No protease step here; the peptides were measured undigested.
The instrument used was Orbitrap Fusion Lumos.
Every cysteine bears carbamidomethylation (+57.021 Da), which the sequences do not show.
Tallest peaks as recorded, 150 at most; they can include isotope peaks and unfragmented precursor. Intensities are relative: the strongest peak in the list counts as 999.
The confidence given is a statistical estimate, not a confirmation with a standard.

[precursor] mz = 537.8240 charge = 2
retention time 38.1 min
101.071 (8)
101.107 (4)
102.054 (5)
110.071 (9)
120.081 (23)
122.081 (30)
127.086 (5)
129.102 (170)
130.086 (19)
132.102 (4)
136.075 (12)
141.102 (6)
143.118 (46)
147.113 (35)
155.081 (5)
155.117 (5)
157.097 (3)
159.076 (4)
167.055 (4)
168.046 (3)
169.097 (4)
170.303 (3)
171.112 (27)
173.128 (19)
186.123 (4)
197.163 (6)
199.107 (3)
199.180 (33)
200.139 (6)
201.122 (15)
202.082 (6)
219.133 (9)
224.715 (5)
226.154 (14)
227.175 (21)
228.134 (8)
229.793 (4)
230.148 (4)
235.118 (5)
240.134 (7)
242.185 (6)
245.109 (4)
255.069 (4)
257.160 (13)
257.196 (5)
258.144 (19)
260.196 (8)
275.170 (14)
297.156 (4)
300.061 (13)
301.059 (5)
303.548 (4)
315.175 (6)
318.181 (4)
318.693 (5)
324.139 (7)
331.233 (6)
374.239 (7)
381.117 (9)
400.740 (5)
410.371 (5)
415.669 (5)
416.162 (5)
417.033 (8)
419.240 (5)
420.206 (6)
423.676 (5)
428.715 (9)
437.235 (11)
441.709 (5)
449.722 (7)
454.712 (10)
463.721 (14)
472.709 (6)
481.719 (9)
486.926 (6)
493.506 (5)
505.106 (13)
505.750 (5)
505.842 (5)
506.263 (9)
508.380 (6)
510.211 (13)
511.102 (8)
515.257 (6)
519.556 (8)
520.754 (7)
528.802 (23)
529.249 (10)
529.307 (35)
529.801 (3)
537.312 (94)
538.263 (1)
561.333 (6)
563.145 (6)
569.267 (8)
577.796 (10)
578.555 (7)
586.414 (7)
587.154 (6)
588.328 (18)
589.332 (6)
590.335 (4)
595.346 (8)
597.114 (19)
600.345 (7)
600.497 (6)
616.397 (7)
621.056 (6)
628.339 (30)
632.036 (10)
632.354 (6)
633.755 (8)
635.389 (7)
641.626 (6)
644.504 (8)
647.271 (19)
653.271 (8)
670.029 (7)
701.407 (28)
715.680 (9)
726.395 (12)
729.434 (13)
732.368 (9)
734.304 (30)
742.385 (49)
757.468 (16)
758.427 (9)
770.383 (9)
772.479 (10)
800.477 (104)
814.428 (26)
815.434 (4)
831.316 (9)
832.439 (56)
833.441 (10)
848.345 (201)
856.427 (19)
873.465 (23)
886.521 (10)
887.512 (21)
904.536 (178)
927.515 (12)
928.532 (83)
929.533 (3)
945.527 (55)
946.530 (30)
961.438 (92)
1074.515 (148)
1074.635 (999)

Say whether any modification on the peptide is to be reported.
Negative.

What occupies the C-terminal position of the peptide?
Lysine (K).

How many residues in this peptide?
The peptide is 9 residues long.

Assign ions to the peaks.
  101.071 immonium Q
  101.107 immonium K
  120.081 immonium F
  129.102 y1-H2O+
  130.086 y1-NH3+
  143.118 a2+
  147.113 y1+
  171.112 b2+
  257.160 y2-H2O+
  258.144 y2-NH3+
  275.170 y2+
  318.181 b3+
  374.239 y3+
  400.740 b7++
  529.307 prec-NH3++
  588.328 b5+
  589.332 b5+ isotope
  590.335 b5+ 2nd isotope
  701.407 b6+
  757.468 y6+
  772.479 a7+
  800.477 b7+
  887.512 y7-NH3+
  904.536 y7+
  928.532 b8+
  929.533 b8+ isotope
  1074.635 prec+

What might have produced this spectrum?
{"AVFNRIVQK": 0.99}

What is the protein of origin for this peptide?
UDP-GalNAc:beta-1,3-N-acetylgalactosaminyltransferase 2 (B3GALNT2, Q8NCR0), residues 365 to 373.

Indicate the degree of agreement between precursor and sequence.
We calculate m/z 537.8246, so the error is -1.0 ppm.

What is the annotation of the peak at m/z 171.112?
The peak at m/z 171.112 is assigned to b2+, which represents the first 2 residues (AV), charge 1+.